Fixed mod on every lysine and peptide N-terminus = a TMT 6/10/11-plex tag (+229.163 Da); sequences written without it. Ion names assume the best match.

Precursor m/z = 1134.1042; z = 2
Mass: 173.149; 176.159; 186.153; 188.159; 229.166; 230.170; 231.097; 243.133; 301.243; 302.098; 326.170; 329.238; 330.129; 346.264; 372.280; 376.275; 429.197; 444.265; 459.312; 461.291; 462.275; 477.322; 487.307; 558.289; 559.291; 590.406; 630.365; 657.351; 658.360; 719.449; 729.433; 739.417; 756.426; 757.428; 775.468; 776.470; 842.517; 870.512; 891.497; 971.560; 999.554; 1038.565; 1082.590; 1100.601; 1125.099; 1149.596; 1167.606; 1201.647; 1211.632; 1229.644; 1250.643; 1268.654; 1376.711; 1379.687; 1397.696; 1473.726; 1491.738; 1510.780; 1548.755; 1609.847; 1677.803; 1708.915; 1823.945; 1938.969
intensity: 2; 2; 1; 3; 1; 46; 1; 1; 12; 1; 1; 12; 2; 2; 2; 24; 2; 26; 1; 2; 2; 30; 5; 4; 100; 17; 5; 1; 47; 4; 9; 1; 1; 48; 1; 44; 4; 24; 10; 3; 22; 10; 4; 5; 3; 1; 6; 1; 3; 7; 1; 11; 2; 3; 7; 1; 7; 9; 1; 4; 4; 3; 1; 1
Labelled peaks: whole tag (230.170) | ET internal (231.097) | LE internal (243.133) | a1 (301.243) | DGE internal (302.098) | b1 (329.238) | DDV internal (330.129) | y1 (376.275) | DDVV internal (429.197) | b2 (444.265) | y2-H2O (459.312) | y2 (477.322) | b3 (559.291) | y3 (590.406) | a4 (630.365) | b4 (658.360) | y4 (719.449) | a5 (729.433) | b5-H2O (739.417) | b5 (757.428) | y5 (776.470) | a6 (842.517) | b6 (870.512) | y6 (891.497) | a7 (971.560) | b7 (999.554) | y7 (1038.565) | b8-H2O (1082.590) | b8 (1100.601) | p-H2O²⁺ (1125.099) | y8-H2O (1149.596) | y8 (1167.606) | a9 (1201.647) | b9-H2O (1211.632) | b9 (1229.644) | y9-H2O (1250.643) | y9 (1268.654) | b10 (1376.711) | y10-H2O (1379.687) | y10 (1397.696) | b11-H2O (1473.726) | b11 (1491.738) | y11 (1510.780) | b12 (1548.755) | y12 (1609.847) | b13 (1677.803) | y13 (1708.915) | y14 (1823.945) | y15 (1938.969)
Matches:
#1 VDDVVLETEFDGEITK (0.99)
Precursor error: -2.1 ppm
Intensity explained: 95%
Backbone bonds with an ion: 15 of 15
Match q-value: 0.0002
Protein match: V-type proton ATPase catalytic subunit A isoform 2 (Vha68-2, Q27331)
Organism: Drosophila melanogaster
Order not fixed by the main ion series: none

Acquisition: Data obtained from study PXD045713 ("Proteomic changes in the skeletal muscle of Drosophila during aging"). Sampled organism(s): Drosophila melanogaster. Sample details: run type: fraction series; strain: w1118; material: thorax (skeletal muscle), male; mixed conditions: age 1 week and 8 weeks; fraction: 1. The digestion used trypsin. Instrument: Orbitrap Fusion (fragmentation by HCD).